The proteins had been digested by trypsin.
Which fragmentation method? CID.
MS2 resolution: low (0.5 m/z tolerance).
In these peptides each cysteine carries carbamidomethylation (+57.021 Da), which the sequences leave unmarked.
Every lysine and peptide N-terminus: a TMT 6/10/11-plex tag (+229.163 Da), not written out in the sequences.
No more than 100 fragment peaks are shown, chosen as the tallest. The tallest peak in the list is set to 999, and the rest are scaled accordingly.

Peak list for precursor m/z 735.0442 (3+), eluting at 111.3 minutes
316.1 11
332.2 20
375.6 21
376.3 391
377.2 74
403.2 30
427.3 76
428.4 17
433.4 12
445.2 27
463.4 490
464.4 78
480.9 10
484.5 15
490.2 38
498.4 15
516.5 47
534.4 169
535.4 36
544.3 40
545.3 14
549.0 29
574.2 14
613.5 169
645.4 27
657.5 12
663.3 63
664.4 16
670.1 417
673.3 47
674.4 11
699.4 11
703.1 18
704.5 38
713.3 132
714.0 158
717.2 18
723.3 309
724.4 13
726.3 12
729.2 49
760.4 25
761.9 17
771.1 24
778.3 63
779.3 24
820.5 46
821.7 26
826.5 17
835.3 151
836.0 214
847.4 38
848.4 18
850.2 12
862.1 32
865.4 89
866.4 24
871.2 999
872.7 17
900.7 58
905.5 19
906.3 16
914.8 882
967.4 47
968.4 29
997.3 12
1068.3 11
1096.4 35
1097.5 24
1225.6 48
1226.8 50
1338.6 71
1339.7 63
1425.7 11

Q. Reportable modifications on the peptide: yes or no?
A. No.

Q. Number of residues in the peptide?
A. Number of residues: 15.

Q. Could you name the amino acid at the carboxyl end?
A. Lysine, written K.

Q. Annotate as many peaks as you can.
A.
376.3,y1 +K
463.4,y2 +S
534.4,y3 +A
663.3,y4 +E
332.2,y4++
778.3,y5 +D
865.4,y6 +S
544.3,b3 +NSI
673.3,b4 +E
820.5,b5 +F
967.4,b6 +F
1096.4,b7 +E
549.0,b7++
1225.6,b8 +E
613.5,b8++
1338.6,b9 +I
670.1,b9++
713.3,b10++ +S
771.1,b11++ +D
835.3,b12++ +E
871.2,b13++ +A
914.8,b14++ +S
445.2,y2-H2O
760.4,y5-H2O
847.4,y6-H2O
403.2,a2
729.2,precursor-H2O+++
377.2,y1 13C
464.4,y2 13C
535.4,y3 13C
545.3,b3 13C
664.4,y4 13C
674.4,b4 13C
779.3,y5 13C
848.4,y6-H2O 13C
866.4,y6 13C
968.4,b6 13C
1097.5,b7 13C
1339.7,b9 13C

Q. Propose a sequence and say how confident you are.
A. NSIEFFEEISDEASK
Est. probability: 99%